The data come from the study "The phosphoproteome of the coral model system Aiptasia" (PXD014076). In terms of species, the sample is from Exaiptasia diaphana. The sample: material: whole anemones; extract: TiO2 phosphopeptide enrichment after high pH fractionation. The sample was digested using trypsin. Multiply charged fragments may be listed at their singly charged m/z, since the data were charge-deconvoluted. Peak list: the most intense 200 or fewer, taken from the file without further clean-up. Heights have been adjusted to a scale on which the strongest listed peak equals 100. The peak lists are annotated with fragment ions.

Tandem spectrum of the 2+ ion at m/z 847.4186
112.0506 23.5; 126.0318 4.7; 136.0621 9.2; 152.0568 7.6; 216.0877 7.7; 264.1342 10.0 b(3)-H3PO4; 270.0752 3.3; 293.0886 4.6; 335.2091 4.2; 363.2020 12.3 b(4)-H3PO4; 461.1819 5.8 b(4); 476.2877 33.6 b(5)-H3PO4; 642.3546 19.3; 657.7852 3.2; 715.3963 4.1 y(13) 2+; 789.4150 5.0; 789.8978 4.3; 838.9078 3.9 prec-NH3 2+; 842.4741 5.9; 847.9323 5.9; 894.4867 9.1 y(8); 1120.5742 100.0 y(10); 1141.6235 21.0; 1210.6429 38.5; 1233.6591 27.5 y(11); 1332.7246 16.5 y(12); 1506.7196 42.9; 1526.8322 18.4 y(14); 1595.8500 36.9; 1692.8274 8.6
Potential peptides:
* S(ph)PPVLPEPTAAIHER | good
Modifications: phosphorylation on S1
Chemical formula: C72H117N20O25P
Precursor error: -0.6 ppm
Intensity explained: 48%
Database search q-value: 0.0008
Organism: Exaiptasia diaphana
Measured neutral mass: 1692.823 Da
Stretches of unproven order: P6-E7, P8-R15